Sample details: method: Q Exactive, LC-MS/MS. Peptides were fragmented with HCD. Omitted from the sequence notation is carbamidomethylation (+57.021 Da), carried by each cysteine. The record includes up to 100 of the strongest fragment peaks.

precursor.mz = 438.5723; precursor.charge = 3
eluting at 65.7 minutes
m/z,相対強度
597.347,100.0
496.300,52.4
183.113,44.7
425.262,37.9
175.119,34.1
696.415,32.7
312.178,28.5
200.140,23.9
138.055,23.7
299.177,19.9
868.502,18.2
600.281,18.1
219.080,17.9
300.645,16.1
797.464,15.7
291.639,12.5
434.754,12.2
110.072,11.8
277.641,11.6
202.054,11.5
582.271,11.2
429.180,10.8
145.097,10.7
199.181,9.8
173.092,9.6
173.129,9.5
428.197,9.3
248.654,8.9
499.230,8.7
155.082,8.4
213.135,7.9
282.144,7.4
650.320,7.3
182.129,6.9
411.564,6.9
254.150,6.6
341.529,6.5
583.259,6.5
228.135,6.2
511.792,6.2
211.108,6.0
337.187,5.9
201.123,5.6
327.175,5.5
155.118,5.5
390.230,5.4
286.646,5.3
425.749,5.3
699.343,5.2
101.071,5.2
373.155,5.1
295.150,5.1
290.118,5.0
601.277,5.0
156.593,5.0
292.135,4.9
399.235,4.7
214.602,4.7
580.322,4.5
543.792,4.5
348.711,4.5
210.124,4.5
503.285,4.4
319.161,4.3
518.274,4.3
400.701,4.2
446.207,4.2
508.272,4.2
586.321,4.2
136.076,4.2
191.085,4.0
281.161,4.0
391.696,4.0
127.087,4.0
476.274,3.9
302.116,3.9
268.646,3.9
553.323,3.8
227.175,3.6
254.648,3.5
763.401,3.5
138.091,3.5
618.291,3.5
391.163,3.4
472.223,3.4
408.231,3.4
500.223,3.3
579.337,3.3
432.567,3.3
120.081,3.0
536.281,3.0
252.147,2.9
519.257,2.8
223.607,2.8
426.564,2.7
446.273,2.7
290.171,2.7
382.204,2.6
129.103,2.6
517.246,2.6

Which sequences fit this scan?
QVAM[+15.9949]ATVTALHR
Assignment confidence: 0.99
Could also be: none found

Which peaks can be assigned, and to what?
101.071 is a1, 110.072 is immonium H, 145.097 is internal-AT-CO, 155.082 is internal-AT-H2O, 156.593 is y2 2+, 173.092 is internal-AT, 173.129 is internal-TV-CO, 175.119 is y1, 183.113 is internal-TV-H2O, 191.085 is internal-AM[+15.9949]-CO, 200.140 is a2, 201.123 is internal-TV, 210.124 is b2-H2O, 211.108 is b2-NH3, 213.135 is y3 2+, 219.080 is internal-AM[+15.9949], 228.135 is b2, 248.654 is y4 2+, 281.161 is b3-H2O, 282.144 is b3-NH3, 290.118 is internal-AM[+15.9949]A, 290.171 is y5-H2O 2+, 295.150 is y2-NH3, 312.178 is y2, 348.711 is y6 2+, 390.230 is y7-H2O 2+, 391.163 is internal-AM[+15.9949]AT, 399.235 is y7 2+, 425.262 is y3, 425.749 is y8-H2O 2+, 428.197 is b4-H2O, 429.180 is b4-NH3, 432.567 is parent-H2O 3+, 434.754 is y8 2+, 446.207 is b4, 476.274 is y9-CH4SO 2+, 496.300 is y4, 499.230 is b5-H2O, 500.223 is b5-NH3, 508.272 is y9 2+, 511.792 is y10-CH4SO 2+, 517.246 is b5, 543.792 is y10 2+, 579.337 is y5-H2O, 580.322 is y5-NH3, 597.347 is y5, 600.281 is b6-H2O, 618.291 is b6, 696.415 is y6, 797.464 is y7, 868.502 is y8

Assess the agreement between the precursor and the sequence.
The computed m/z is 438.5713; the error is therefore +2.2 ppm.